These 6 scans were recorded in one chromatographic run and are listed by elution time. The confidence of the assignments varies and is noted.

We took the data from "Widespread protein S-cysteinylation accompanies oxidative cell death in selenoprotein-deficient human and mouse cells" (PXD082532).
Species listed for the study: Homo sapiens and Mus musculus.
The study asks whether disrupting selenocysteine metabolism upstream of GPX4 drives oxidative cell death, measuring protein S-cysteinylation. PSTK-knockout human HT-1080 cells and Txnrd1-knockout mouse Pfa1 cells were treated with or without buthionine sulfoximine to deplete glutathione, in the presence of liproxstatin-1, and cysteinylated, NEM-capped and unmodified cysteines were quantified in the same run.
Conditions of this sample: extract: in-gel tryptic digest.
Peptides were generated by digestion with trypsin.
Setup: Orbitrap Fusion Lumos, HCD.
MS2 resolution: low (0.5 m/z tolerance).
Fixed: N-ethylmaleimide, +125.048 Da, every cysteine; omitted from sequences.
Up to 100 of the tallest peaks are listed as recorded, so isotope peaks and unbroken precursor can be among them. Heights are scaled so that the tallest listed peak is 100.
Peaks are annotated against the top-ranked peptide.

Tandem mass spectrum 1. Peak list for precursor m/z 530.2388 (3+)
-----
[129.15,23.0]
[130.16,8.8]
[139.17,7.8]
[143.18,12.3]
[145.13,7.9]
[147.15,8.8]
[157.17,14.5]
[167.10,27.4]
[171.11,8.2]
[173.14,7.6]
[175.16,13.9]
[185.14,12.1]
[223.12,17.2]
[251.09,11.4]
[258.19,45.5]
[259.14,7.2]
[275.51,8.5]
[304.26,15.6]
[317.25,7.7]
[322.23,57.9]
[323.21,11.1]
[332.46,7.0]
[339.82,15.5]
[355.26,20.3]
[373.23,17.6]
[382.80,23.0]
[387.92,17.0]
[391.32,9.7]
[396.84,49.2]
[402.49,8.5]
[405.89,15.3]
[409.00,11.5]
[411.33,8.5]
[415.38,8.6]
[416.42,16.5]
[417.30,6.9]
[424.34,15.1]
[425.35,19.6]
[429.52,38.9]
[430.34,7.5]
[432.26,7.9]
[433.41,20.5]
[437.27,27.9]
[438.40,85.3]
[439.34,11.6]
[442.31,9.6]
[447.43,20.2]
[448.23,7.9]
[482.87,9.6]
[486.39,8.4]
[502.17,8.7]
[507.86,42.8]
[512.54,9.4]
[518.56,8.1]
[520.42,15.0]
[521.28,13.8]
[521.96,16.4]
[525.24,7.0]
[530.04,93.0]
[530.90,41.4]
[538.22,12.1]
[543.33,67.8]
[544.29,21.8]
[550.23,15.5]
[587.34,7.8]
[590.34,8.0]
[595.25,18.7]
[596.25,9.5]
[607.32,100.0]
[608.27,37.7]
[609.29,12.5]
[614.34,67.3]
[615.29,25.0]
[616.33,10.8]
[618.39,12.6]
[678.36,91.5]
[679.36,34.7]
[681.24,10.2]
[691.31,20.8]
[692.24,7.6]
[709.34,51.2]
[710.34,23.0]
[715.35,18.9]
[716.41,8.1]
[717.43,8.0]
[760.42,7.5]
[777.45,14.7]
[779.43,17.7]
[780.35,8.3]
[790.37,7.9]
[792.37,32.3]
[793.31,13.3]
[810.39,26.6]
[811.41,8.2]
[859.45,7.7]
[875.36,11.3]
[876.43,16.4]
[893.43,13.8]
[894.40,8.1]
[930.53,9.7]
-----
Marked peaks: 175.16 is y1 +R, 437.27 is y3 +DM[Oxidation], 550.23 is y4 +L, 607.32 is y5 +G, 678.36 is y6 +A, 779.43 is y7 +T, 185.14 is b2 +[Acetyl]-AA, 538.22 is b5 +HSE, 595.25 is b6 +G, 709.34 is b7 +N, 355.26 is b7++, 810.39 is b8 +T, 405.89 is b8++, 520.42 is b11++ +TAG, 590.34 is y5-NH3, 167.10 is b2-H2O, 691.31 is b7-H2O, 792.37 is b8-H2O, 396.84 is b8-H2O++, 893.43 is b9-H2O, 157.17 is a2 or y1-H2O, 322.23 is y2 or b3, 596.25 is b6 M+1, 608.27 is y5 M+1, 679.36 is y6 M+1, 692.24 is b7-H2O M+1, 710.34 is b7 M+1, 780.35 is y7 M+1, 793.31 is b8-H2O M+1, 811.41 is b8 M+1, 894.40 is b9-H2O M+1
Putative IDs:
1. [Acetyl]-AAHSEGNTTAGLDM[Oxidation]R (confidence 65%)
2. none of these (confidence 35%)

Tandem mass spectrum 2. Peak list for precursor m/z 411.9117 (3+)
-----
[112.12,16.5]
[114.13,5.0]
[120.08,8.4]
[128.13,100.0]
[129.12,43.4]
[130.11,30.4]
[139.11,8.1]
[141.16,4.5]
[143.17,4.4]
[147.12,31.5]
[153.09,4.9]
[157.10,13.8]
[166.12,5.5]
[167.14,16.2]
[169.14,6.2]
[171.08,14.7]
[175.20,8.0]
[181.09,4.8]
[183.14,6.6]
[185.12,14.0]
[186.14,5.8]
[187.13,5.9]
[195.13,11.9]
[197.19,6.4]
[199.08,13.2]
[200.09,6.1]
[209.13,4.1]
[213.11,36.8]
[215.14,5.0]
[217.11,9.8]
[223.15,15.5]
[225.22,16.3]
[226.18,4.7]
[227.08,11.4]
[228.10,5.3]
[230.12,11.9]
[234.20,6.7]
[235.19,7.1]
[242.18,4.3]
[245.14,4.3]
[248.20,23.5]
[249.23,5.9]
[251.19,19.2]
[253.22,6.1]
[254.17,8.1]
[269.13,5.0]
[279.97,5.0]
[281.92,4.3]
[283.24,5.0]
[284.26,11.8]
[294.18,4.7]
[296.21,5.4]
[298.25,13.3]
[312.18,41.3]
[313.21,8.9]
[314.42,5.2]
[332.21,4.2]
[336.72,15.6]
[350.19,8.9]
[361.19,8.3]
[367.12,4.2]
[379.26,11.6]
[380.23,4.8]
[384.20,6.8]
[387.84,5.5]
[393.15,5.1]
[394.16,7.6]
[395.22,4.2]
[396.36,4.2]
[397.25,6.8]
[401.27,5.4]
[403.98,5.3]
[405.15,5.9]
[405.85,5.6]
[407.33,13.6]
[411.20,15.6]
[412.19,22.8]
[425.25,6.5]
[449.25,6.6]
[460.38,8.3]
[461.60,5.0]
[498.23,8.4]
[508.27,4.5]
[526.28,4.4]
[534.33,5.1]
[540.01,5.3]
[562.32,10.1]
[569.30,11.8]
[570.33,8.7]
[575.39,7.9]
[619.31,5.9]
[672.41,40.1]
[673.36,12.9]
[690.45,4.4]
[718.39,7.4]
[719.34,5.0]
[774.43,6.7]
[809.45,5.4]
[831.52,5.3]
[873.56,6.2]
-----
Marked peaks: 147.12 is y1 +K, 248.20 is y2 +T, 361.19 is y3 +I, 460.38 is y4 +V, 575.39 is y5 +D, 672.41 is y6 +P, 336.72 is y6++, 809.45 is y7 +H, 213.11 is b2 +[Acetyl]-LG, 312.18 is b3 +V, 425.25 is b4 +L, 562.32 is b5 +H, 774.43 is b7 +PD, 873.56 is b8 +V, 230.12 is y2-H2O, 195.13 is b2-H2O, 294.18 is b3-H2O, 407.33 is b4-H2O, 128.13 is a1, 185.12 is a2, 284.26 is a3, 673.36 is y6 M+1
Putative IDs:
1. [Acetyl]-LGVLHPDVITK (confidence 85%)
2. none of these (confidence 15%)

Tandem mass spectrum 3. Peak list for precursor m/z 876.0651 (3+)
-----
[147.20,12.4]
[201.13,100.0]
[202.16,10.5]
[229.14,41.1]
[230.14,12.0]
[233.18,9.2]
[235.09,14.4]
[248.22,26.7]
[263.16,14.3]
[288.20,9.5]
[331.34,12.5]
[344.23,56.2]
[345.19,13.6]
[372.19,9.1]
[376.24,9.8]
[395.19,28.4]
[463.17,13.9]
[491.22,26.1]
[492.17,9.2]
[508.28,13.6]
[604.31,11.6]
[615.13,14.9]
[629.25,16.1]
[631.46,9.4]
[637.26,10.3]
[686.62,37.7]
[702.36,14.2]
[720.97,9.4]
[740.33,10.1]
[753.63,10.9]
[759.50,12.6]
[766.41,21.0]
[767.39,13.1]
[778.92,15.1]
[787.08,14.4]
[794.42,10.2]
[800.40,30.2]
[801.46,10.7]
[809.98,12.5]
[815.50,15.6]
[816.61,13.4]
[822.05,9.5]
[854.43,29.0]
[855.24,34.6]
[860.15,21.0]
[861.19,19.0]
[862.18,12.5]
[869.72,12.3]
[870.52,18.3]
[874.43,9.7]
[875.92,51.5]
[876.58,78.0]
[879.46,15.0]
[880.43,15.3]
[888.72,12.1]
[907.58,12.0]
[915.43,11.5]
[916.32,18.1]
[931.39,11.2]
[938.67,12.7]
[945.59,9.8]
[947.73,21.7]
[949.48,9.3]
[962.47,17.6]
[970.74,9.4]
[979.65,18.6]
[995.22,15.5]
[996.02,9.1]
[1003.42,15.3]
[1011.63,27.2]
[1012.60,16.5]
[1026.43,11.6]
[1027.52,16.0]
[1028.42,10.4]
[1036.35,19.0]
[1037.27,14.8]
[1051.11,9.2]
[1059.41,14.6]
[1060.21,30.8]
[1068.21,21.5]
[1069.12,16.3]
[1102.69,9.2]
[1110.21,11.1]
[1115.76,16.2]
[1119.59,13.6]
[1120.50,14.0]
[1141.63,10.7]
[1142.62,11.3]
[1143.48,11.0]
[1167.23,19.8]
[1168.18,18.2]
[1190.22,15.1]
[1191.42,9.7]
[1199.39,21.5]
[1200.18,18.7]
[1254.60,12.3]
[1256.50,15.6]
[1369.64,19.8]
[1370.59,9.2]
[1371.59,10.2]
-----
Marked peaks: 147.20 is y1 +K, 248.22 is y2 +T, 395.19 is y3 +M[Oxidation], 508.28 is y4 +I, 637.26 is y5 +E, 766.41 is y6 +E, 879.46 is y7 +L, 1026.43 is y8 +F, 1254.60 is y9 +C, 1369.64 is y10 +D, 1011.63 is y15++, 1068.21 is y16++ +L, 1141.63 is y17++ +F, 229.14 is b2 +DI, 344.23 is b3 +D, 491.22 is b4 +F, 604.31 is b5 +L, 1119.59 is b9, 1371.59 is b11 +HD, 686.62 is b11++, 800.40 is b12++ +C, 995.22 is b15++ +FLE, 201.13 is a2, 962.47 is a8, 492.17 is b4 M+1, 767.39 is y6 M+1, 1370.59 is y10 M+1
Putative IDs:
1. DIDFLKEEEHDCFLEEIM[Oxidation]TK picked at isotope +1 (confidence 99%)

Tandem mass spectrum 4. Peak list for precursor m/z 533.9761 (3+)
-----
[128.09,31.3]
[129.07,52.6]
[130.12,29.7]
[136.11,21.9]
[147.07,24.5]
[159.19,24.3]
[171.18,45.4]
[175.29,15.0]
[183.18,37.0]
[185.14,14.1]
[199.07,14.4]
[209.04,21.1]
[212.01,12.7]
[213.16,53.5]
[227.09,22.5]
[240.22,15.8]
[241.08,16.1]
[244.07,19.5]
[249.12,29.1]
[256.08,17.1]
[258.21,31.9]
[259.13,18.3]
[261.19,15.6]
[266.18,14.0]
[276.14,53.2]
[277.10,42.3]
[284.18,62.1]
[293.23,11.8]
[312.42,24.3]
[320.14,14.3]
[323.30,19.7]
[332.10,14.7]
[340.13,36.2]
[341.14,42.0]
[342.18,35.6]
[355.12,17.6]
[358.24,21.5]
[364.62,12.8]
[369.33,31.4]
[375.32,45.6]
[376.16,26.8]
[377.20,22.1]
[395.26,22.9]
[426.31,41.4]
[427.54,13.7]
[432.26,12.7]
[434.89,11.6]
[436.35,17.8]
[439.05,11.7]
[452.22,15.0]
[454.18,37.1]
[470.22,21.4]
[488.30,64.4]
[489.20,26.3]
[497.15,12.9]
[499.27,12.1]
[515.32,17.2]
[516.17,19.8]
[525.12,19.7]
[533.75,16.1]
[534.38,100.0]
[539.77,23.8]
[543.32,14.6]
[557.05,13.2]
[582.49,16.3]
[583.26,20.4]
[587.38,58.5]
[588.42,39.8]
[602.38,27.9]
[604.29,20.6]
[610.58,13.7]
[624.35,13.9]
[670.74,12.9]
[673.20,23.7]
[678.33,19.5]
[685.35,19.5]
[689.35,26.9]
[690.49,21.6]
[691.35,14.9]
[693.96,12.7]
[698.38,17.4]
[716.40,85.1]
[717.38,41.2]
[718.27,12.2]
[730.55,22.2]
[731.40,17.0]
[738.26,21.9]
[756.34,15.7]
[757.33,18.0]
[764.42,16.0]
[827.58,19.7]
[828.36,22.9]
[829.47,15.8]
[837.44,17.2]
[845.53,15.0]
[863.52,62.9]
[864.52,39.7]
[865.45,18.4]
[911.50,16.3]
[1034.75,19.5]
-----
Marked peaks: 147.07 is y1 +K, 276.14 is y2 +E, 375.32 is y3 +V, 488.30 is y4 +L, 587.38 is y5 +V, 716.40 is y6 +E, 863.52 is y7 +F, 432.26 is y7++, 610.58 is y10++ +WGL, 284.18 is b2 +[Acetyl]-LK, 624.35 is b5 +PWG, 369.33 is b6++ +L, 557.05 is b9++ +FEV, 129.07 is y1-H2O, 358.24 is y3-NH3, 266.18 is b2-H2O, 128.09 is a1, 159.19 is imm(W), 489.20 is y4 M+1, 717.38 is y6 M+1, 864.52 is y7 M+1
Putative IDs:
1. [Acetyl]-LKPWGLFEVLVEK (confidence 70%)
2. LK[Acetyl]PWGLFEVLVEK (confidence 15%)
3. none of these (confidence 15%)
Positional isomers that this scan does not fully resolve.

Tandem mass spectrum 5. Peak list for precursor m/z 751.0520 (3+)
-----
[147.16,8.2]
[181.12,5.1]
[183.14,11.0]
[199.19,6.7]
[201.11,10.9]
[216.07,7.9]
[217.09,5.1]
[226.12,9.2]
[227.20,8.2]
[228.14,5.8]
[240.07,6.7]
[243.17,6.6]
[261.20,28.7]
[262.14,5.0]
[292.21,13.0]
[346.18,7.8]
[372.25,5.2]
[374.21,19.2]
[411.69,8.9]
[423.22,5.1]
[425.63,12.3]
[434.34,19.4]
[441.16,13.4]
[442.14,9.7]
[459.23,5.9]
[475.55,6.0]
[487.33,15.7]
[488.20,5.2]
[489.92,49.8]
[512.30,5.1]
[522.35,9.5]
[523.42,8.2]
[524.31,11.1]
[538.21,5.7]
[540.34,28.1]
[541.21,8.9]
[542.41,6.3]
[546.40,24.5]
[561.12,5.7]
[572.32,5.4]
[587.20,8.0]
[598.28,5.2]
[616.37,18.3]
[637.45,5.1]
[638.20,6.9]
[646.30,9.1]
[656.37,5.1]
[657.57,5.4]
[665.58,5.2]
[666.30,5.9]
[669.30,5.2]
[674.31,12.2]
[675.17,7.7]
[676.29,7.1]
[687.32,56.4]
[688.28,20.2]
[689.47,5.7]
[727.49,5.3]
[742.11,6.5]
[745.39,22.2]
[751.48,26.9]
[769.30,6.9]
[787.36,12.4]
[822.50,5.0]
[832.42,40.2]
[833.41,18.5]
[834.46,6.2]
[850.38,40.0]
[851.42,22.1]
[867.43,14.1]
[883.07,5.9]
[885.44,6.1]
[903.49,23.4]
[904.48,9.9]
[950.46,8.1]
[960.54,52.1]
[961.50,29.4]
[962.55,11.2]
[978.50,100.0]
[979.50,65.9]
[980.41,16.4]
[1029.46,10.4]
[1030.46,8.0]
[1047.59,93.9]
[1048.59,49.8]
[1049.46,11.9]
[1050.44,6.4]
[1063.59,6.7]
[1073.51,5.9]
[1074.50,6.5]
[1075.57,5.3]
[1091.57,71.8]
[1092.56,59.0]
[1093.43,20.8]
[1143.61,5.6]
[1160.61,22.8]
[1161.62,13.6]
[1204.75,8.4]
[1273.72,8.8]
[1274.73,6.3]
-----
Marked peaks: 147.16 is y1 +K, 261.20 is y2 +N, 374.21 is y3 +L, 487.33 is y4 +L, 616.37 is y5 +E, 745.39 is y6 +E, 832.42 is y7 +S, 903.49 is y8 +A, 960.54 is y9 +G, 1047.59 is y10 +S, 524.31 is y10++, 1160.61 is y11 +L, 1273.72 is y12 +L, 441.16 is b3 +[Acetyl]-NFH, 540.34 is b4 +V, 687.32 is b5 +F, 850.38 is b6 +Y, 425.63 is b6++, 978.50 is b7 +Q, 489.92 is b7++, 1091.57 is b8 +L, 546.40 is b8++, 1204.75 is b9 +L, 646.30 is b10++ +S, 883.07 is b15++, 243.17 is y2-H2O, 598.28 is y5-H2O, 727.49 is y6-H2O, 885.44 is y8-H2O, 1143.61 is y11-NH3, 423.22 is b3-H2O, 522.35 is b4-H2O, 669.30 is b5-H2O, 1073.51 is b8-H2O, 1074.50 is b8-NH3, 512.30 is a4, 950.46 is a7, 1063.59 is a8, 488.20 is y4 M+1, 541.21 is b4 M+1, 688.28 is b5 M+1, 851.42 is b6 M+1, 904.48 is y8 M+1, 961.50 is y9 M+1, 979.50 is b7 M+1, 1048.59 is y10 M+1, 1075.57 is b8-NH3 M+1, 1092.56 is b8 M+1, 1161.62 is y11 M+1, 1274.73 is y12 M+1
Putative IDs:
1. [Acetyl]-NFHVFYQLLSGASEELLNK (confidence 25%)
2. none of these (confidence 75%)

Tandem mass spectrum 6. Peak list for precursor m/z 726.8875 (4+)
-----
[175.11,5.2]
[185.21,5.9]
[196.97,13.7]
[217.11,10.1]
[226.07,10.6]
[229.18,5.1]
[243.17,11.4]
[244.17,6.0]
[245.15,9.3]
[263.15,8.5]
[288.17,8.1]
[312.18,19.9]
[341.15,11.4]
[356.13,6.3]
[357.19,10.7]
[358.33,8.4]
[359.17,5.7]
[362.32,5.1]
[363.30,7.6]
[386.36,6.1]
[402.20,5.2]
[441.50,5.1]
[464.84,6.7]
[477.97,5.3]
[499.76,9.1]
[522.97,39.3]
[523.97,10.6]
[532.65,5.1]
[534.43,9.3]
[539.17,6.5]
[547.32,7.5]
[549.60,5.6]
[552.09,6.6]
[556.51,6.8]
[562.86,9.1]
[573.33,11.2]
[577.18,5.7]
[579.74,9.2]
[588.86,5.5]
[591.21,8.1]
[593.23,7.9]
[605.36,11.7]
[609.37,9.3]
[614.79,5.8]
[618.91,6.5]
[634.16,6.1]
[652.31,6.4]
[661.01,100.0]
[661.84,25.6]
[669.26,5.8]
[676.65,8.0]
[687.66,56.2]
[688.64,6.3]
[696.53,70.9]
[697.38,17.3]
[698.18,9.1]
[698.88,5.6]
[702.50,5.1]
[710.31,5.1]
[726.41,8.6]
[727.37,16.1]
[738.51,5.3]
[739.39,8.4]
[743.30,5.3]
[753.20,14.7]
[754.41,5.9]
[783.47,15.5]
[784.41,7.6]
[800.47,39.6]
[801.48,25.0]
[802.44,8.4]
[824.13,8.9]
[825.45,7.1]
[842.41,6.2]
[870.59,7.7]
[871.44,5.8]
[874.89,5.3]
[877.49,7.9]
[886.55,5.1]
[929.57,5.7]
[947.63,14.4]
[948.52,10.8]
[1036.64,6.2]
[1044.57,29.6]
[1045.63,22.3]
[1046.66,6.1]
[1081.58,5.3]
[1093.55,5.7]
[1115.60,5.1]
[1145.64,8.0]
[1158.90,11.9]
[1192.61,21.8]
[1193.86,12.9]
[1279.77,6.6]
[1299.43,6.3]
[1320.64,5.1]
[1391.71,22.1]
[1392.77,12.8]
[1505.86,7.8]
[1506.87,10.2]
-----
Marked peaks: 175.11 is y1 +R, 288.17 is y2 +I, 573.33 is y5 +GEV, 800.47 is y7 +LN, 947.63 is y8 +F, 1044.57 is y9 +P, 522.97 is y9++, 579.74 is y10++ +N, 312.18 is b3 +[Delta:H(2)C(2)]-LGD, 609.37 is b6 +PAE, 1093.55 is b10, 547.32 is b10++, 1192.61 is b11 +V, 1320.64 is b12 +Q, 661.01 is b12++, 1391.71 is b13 +A, 696.53 is b13++, 753.20 is b14++ +I, 783.47 is y7-NH3, 929.57 is y8-H2O, 591.21 is b6-H2O, 825.45 is b8-H2O, 784.41 is y7-NH3 M+1, 801.48 is y7 M+1, 948.52 is y8 M+1, 1045.63 is y9 M+1, 1392.77 is b13 M+1
Putative IDs:
1. [Delta:H(2)C(2)]-LGDPAEYAHLVQAIIENPFLNGEVIR (confidence 70%)
2. none of these (confidence 30%)